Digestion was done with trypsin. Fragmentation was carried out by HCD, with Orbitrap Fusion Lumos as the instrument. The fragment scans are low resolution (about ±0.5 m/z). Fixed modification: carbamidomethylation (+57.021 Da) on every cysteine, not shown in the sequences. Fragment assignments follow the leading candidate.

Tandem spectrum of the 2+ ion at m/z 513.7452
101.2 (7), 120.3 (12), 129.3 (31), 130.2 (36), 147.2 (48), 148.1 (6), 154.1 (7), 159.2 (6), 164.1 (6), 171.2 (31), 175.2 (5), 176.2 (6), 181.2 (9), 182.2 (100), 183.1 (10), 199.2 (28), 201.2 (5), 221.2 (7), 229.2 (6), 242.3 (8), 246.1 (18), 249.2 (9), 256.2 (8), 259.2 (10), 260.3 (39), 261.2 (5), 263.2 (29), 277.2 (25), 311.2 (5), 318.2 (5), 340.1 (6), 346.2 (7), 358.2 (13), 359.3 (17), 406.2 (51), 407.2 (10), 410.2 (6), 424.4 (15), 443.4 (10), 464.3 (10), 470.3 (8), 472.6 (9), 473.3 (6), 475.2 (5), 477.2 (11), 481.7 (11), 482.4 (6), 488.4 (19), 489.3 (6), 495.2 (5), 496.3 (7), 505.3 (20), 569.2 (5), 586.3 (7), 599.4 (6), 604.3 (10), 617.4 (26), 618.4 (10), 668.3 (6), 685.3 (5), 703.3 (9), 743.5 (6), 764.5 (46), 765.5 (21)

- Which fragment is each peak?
  147.2 y1, 260.3 y2, 359.3 y3, 488.4 y4, 617.4 y5, 764.5 y6, 263.2 b2, 410.2 b3, 668.3 b5, 242.3 y2-H2O, 470.3 y4-H2O, 599.4 y5-H2O, 120.3 imm. F, 489.3 y4 iso1, 618.4 y5 iso1, 765.5 y6 iso1

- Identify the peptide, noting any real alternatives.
  DM[Oxidation]FEEVLK, 99%

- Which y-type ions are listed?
  y1, y2, y3, y4, y5 and y6.

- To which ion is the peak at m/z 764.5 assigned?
  m/z 764.5 is identified as y6, representing the last 6 residues (FEEVLK), charge 1+.

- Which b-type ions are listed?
  b2, b3 and b5.

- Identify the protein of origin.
  Acetyl-CoA carboxylase, putative (Tb08.10K10.720, Q57YR7), residues 1907 to 1914.